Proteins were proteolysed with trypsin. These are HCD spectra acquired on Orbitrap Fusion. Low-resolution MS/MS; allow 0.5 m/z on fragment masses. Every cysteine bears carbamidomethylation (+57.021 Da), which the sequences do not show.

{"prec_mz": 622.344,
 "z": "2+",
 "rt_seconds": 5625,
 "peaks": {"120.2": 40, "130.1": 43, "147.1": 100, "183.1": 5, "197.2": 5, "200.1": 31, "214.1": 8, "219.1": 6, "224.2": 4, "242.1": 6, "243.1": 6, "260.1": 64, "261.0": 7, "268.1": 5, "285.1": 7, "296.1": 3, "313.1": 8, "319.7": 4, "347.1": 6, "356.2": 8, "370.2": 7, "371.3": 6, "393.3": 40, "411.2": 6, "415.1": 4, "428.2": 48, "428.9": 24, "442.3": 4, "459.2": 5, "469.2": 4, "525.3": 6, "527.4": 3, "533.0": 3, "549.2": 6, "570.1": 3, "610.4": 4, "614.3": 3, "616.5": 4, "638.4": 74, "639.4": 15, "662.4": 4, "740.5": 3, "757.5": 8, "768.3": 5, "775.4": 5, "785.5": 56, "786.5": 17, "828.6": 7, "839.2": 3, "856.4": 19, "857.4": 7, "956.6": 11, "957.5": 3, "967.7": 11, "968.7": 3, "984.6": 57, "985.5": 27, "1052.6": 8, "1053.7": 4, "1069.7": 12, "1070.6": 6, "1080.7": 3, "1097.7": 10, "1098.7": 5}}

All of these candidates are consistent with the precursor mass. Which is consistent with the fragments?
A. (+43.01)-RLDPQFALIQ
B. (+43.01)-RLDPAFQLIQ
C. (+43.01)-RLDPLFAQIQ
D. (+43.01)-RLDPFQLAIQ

C = (+43.01)-RLDPLFAQIQ. b and y ions matched: 9 for A, 9 for B, 16 for C and 9 for D.

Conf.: highly likely
Interpreted peaks: 120.2 imm. F; 147.1 y1; 200.1 b1; 242.1 y2-H2O; 260.1 y2; 285.1 a2; 296.1 b2-NH3; 313.1 b2; 370.2 y3-H2O; 393.3 b6(2+); 411.2 b3-NH3; 428.2 b3; 442.3 y4-NH3; 459.2 y4; 525.3 b4; 610.4 a5; 638.4 b5; 639.4 b5+i; 757.5 a6; 768.3 b6-NH3; 785.5 b6; 786.5 b6+i; 856.4 b7; 857.4 b7+i; 956.6 a8; 967.7 b8-NH3; 968.7 b8-NH3+i; 984.6 b8; 985.5 b8+i; 1069.7 a9; 1080.7 b9-NH3; 1097.7 b9; 1098.7 b9+i